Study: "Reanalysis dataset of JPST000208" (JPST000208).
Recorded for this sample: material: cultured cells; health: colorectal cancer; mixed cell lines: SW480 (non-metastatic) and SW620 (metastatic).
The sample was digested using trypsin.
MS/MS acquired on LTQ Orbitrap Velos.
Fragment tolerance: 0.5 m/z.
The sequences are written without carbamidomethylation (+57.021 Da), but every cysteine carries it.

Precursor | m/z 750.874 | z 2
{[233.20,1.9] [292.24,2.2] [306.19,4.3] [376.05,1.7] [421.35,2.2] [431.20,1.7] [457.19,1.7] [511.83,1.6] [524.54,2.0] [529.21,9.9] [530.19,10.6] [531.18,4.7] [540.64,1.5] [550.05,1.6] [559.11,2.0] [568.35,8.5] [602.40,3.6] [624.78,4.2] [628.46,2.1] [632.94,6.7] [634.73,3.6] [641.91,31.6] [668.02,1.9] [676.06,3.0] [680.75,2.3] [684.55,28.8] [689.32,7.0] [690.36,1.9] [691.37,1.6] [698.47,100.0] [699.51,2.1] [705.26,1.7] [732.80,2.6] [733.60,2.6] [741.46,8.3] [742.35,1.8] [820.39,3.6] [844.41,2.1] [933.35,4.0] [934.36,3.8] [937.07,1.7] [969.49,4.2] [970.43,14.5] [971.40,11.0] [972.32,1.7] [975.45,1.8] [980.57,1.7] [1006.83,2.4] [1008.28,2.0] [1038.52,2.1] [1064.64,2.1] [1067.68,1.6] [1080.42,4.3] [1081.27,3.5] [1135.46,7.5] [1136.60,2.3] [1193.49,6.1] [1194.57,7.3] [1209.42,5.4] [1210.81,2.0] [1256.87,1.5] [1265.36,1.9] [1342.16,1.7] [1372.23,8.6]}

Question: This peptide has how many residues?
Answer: Number of residues: 14.

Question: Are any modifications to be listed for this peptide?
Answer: Negative.

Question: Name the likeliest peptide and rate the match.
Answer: HDLYIYAGHGAGAR (confidence 98%)

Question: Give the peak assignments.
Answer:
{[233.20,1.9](n/a) [292.24,2.2](n/a) [306.19,4.3](n/a) [376.05,1.7](n/a) [421.35,2.2](n/a) [431.20,1.7](y5+) [457.19,1.7](n/a) [511.83,1.6](n/a) [524.54,2.0](n/a) [529.21,9.9](b4+) [530.19,10.6](n/a) [531.18,4.7](n/a) [540.64,1.5](n/a) [550.05,1.6](n/a) [559.11,2.0](n/a) [568.35,8.5](y6+ or y11++) [602.40,3.6](n/a) [624.78,4.2](y12++) [628.46,2.1](n/a) [632.94,6.7](n/a) [634.73,3.6](n/a) [641.91,31.6](n/a) [668.02,1.9](n/a) [676.06,3.0](n/a) [680.75,2.3](n/a) [684.55,28.8](n/a) [689.32,7.0](n/a) [690.36,1.9](n/a) [691.37,1.6](n/a) [698.47,100.0](n/a) [699.51,2.1](n/a) [705.26,1.7](n/a) [732.80,2.6](n/a) [733.60,2.6](n/a) [741.46,8.3](precursor-H2O++) [742.35,1.8](n/a) [820.39,3.6](n/a) [844.41,2.1](n/a) [933.35,4.0](b8+) [934.36,3.8](n/a) [937.07,1.7](n/a) [969.49,4.2](n/a) [970.43,14.5](n/a) [971.40,11.0](n/a) [972.32,1.7](n/a) [975.45,1.8](n/a) [980.57,1.7](n/a) [1006.83,2.4](n/a) [1008.28,2.0](n/a) [1038.52,2.1](n/a) [1064.64,2.1](n/a) [1067.68,1.6](n/a) [1080.42,4.3](n/a) [1081.27,3.5](n/a) [1135.46,7.5](y11+) [1136.60,2.3](y11+ isotope) [1193.49,6.1](n/a) [1194.57,7.3](n/a) [1209.42,5.4](n/a) [1210.81,2.0](n/a) [1256.87,1.5](n/a) [1265.36,1.9](n/a) [1342.16,1.7](n/a) [1372.23,8.6](n/a)}

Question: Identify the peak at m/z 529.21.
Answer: m/z 529.21, ion b4+, the first 4 residues (HDLY), charge 1+.

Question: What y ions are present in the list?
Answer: y5, y11 and y12.

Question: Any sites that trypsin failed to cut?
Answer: No.